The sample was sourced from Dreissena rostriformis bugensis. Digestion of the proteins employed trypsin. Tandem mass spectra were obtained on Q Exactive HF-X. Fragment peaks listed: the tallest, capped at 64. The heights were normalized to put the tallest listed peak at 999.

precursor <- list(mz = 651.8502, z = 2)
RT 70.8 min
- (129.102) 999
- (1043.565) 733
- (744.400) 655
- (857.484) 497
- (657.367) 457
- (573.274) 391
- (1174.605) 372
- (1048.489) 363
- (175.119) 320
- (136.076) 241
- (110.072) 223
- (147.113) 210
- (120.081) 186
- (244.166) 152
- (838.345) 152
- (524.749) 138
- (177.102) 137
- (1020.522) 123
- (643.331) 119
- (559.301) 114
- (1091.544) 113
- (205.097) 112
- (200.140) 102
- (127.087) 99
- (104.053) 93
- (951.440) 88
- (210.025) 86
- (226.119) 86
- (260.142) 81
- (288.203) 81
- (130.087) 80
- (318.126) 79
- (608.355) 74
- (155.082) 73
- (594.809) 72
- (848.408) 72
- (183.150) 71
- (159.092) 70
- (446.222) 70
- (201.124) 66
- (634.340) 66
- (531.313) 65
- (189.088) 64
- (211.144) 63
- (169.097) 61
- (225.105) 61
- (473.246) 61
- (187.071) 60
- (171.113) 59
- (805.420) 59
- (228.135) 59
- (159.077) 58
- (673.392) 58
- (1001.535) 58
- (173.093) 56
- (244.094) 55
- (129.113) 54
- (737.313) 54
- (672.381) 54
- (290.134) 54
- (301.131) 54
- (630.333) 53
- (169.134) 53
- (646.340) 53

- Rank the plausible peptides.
  KMWLSPNGTLR
Match probability: 99%

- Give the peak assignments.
  104.053 -> imm M | 129.113 -> imm R | 159.092 -> imm W | 175.119 -> y1 | 260.142 -> b2 | 288.203 -> y2 | 446.222 -> b3 | 531.313 -> a4 | 559.301 -> b4 | 646.340 -> b5 | 657.367 -> y6 | 744.400 -> y7 | 857.484 -> y8 | 1043.565 -> y9 | 1174.605 -> y10